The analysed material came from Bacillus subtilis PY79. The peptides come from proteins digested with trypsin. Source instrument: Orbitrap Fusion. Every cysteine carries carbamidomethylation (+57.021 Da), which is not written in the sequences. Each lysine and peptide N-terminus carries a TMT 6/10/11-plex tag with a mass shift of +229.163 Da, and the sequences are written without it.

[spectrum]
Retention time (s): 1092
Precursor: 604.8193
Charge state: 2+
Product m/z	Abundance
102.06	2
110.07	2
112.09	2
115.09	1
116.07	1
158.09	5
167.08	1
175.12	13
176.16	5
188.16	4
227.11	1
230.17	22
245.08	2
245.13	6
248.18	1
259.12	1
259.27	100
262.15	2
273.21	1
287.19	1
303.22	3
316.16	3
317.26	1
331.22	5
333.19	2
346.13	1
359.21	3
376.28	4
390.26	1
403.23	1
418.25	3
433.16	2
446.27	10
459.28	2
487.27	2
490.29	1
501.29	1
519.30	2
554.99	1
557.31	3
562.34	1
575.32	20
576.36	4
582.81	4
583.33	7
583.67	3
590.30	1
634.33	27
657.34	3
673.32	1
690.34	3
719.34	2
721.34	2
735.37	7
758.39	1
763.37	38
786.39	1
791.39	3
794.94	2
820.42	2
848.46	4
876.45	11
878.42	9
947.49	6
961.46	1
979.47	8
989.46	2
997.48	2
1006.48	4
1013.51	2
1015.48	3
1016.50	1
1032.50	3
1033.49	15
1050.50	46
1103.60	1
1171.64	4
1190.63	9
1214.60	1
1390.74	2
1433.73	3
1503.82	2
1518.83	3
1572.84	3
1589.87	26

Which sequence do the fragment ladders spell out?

Neutral precursor mass: 1207.624 Da, from m/z 604.8193 at charge 2+.

We read the y series from the C-terminus, starting from water plus a proton (19.018):
y1 175.12: +156.10 = R
y2 262.15: +87.03 = S
y3 333.19: +71.04 = A
y4 446.27: +113.08 = L/I
y5 575.32: +129.05 = E
y6 690.34: +115.02 = D
y7 791.39: +101.05 = T
y8 878.42: +87.03 = S
Taking the last y ion from MH+ leaves 330.21 = T with the terminal +229.16

For the b series, read from the N-terminus and start from a proton (1.007):
b1 331.22: +330.21 = T with the terminal +229.16
b2 418.25: +87.03 = S
b3 519.30: +101.05 = T
b4 634.33: +115.03 = D
b5 763.37: +129.04 = E
b6 876.45: +113.08 = L/I
b7 947.49: +71.04 = A
Interval from the last b ion to the full peptide (MH+ less H2O): 243.13 = a gap (could be R + S, in either order)

The match is TSTDEIASR (calculated mass 1207.625 Da). These steps cannot tell L from I.

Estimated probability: 99%
Peaks accounted for: b5 at 763.37, b4 at 634.33, tag ion at 230.17, y5 at 575.32, y1 at 175.12, b6 at 876.45, y4 at 446.27, y8 at 878.42, a5 at 735.37, b7 at 947.49, y2-17 at 245.13, b1 at 331.22, y1-17 at 158.09, a6 at 848.46, y7 at 791.39, y3-17 at 316.16, y5-18 at 557.31, a1 at 303.22, b2 at 418.25, y6 at 690.34, b3 at 519.30, y3 at 333.19, imm(E) at 102.06, y2 at 262.15, int STDE at 433.16, imm(R-17) at 112.09, int TDE at 346.13, a2 at 390.26, b3-18 at 501.29, y6-17 at 673.32